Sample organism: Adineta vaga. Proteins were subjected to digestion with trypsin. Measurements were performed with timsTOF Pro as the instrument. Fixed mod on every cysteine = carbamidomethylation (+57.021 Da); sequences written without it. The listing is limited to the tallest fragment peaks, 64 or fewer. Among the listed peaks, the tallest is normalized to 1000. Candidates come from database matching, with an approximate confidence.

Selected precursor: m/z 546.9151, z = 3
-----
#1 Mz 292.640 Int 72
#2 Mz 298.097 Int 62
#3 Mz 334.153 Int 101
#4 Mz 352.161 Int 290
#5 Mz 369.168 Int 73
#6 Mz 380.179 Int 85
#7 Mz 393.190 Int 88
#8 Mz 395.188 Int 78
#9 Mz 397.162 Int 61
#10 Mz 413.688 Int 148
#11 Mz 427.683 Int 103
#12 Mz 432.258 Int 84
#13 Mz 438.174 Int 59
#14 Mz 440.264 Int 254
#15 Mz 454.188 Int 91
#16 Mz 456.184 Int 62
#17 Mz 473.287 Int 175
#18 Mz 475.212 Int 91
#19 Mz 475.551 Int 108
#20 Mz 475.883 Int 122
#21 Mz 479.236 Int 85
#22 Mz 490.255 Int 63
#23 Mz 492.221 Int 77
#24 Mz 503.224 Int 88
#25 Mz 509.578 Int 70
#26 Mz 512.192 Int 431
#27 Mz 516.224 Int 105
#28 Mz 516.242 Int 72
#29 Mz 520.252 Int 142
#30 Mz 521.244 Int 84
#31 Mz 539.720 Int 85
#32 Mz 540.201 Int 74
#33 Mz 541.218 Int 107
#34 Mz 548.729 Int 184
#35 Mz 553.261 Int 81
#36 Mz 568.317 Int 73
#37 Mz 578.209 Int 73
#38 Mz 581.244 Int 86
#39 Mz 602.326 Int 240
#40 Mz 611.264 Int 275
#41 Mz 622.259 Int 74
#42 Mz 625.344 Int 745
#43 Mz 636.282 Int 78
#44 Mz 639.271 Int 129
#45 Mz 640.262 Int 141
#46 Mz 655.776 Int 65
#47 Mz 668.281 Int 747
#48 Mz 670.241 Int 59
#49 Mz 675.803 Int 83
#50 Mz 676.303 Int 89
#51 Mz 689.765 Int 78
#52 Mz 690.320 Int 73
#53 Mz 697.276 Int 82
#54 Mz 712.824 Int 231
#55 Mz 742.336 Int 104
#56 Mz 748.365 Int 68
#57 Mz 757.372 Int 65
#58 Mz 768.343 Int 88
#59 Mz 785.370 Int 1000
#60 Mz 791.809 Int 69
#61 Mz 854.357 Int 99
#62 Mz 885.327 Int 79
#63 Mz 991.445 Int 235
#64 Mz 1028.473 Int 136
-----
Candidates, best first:
1. DVHCVGWCGQHGVK, 99%
Mods: only the fixed ones
Molecular formula: C69H103N23O20S2
Matched intensity: 56%
Cleavages seen: 10 of 13
Observed mass: 1637.723 Da
Stretches of unproven order: D1-V2, H11-G12, V13-K14
What each peak is:
298.097	HC internal
334.153	b3-H2O
352.161	b3
393.190	y7 2+
397.162	VHC internal
427.683	b7 2+
440.264	y4
454.188	HCVG internal
475.551	y12 3+
475.883	y12 3+ 13C
512.192	b4
568.317	y5
611.264	b5
625.344	y6
668.281	b6
697.276	b12 2+
712.824	y12 2+
768.343	y7-NH3
785.370	y7
854.357	b7
1028.473	y9